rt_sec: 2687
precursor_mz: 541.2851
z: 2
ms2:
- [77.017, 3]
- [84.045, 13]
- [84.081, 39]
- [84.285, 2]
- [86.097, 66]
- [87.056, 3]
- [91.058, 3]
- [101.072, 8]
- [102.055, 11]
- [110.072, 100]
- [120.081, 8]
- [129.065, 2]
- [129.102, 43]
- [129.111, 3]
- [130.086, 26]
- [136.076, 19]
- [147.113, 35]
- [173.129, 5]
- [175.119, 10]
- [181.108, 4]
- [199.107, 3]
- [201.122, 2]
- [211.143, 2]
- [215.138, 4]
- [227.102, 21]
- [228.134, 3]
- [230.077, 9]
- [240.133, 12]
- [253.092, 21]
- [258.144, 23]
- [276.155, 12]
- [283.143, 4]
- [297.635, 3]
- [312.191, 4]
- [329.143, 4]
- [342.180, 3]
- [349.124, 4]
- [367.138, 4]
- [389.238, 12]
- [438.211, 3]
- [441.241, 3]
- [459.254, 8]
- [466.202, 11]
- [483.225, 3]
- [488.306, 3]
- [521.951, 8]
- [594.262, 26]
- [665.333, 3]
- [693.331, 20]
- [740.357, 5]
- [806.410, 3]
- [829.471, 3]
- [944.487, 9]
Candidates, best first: {"HDNVQVLEK": 0.99}
Mods: none
Formula: C46H76N14O16
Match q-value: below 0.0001
Protein's organism: Glycine max
Precursor neutral mass: 1080.556 Da
Order not shown by the fragments: none
Fragment ions:
110.072  imm(H)
86.097  imm(L/I)
129.102  y1-H2O
84.081  imm(K-NH3)
147.113  y1
594.262  b5
130.086  y1-NH3
258.144  y2-H2O
253.092  b2
693.331  b6
84.045  imm(E-H2O)
276.155  y2
389.238  y3
102.055  imm(E)
466.202  b4
230.077  internal DN
944.487  y8
101.072  imm(Q)
367.138  b3
349.124  b3-H2O
329.143  internal DNV
665.333  a6
228.134  internal VQ
488.306  y4
829.471  y7
806.410  b7
87.056  imm(N)
441.241  internal NVQV
438.211  a4
297.635  b5²⁺

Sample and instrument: The sample was sourced from Glycine max. Experimental condition: material: leaf; setting: growth chamber, vermiculite; time: 28 days after planting. Digestion enzyme: trypsin. Acquisition was done on Q Exactive HF.